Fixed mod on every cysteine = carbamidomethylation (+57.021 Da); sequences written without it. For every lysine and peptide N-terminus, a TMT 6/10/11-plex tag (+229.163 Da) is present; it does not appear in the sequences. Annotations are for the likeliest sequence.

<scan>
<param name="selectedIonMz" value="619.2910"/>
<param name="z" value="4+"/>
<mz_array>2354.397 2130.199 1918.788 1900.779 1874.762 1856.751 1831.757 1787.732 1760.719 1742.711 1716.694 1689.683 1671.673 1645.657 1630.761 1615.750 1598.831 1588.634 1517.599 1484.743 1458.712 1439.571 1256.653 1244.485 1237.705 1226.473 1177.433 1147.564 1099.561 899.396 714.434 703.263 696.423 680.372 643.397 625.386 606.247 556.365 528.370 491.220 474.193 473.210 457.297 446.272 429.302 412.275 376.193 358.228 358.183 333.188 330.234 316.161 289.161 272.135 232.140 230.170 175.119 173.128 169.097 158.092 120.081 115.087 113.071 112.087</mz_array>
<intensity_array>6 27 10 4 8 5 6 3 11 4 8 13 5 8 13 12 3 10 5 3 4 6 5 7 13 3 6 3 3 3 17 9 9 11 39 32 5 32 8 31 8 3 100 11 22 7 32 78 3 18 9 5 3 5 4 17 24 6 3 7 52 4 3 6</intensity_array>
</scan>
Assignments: 175.119 -> y1, 289.161 -> y2, 376.193 -> y3, 491.220 -> y4, 606.247 -> y5, 1244.485 -> y10, 1517.599 -> y12, 1588.634 -> y13, 1689.683 -> y14, 1760.719 -> y15, 1831.757 -> y16, 1918.788 -> y17, 358.228 -> b1, 457.297 -> b2, 556.365 -> b3, 643.397 -> b4, 714.434 -> b5, 158.092 -> y1-NH3, 272.135 -> y2-NH3, 358.183 -> y3-H2O, 473.210 -> y4-H2O, 474.193 -> y4-NH3, 703.263 -> y6-NH3, 1226.473 -> y10-H2O, 1671.673 -> y14-H2O, 1742.711 -> y15-H2O, 1900.779 -> y17-H2O, 625.386 -> b4-H2O, 696.423 -> b5-H2O, 330.234 -> a1, 429.302 -> a2, 528.370 -> a3, 112.087 -> Imm-R-NH3, 120.081 -> Imm-F, 230.170 -> tag ion
Rank 1: QVVSAATACIPFLENDDSNR + a calcium ion in place of two protons (+37.947 Da) (site open) 0.90
Protein: DNA-directed RNA polymerase subunit beta (rpoB, Q932F8) | Organism: Staphylococcus aureus | Neutral mass: 2473.135 Da

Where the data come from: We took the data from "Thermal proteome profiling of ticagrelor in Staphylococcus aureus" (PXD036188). Derived from Staphylococcus aureus. The sample: tmt mix: ticagrelor doses and temperatures (2D thermal proteome profiling). Proteolysis was carried out with trypsin. These spectra were measured on Q Exactive.